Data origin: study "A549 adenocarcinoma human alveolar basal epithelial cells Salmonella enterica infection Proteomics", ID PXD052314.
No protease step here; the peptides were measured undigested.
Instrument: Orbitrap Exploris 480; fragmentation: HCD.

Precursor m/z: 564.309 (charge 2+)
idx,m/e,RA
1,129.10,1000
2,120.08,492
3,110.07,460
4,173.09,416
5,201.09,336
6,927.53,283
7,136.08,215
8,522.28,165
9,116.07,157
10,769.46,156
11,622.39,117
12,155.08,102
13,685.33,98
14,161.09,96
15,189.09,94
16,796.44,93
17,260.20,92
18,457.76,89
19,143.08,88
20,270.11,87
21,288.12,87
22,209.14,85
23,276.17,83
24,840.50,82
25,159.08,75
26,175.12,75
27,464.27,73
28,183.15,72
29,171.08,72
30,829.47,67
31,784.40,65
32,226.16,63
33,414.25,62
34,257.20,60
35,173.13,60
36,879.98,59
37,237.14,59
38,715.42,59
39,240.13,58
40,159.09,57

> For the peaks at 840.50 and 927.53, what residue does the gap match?
That is a gap of 87.03, so it matches serine (S) (residue mass 87.03).

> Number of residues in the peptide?
The peptide has 10 residues.

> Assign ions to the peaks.
- 120.08: Imm-F
- 173.09: a2
- 201.09: b2
- 927.53: y8
- 769.46: y6
- 622.39: y5
- 260.20: y2
- 270.11: b3-18
- 288.12: b3
- 840.50: y7
- 464.27: y8(2+)

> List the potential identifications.
AESAFSFKKL, 0.99

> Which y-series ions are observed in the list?
y2, y5, y6, y7 and y8.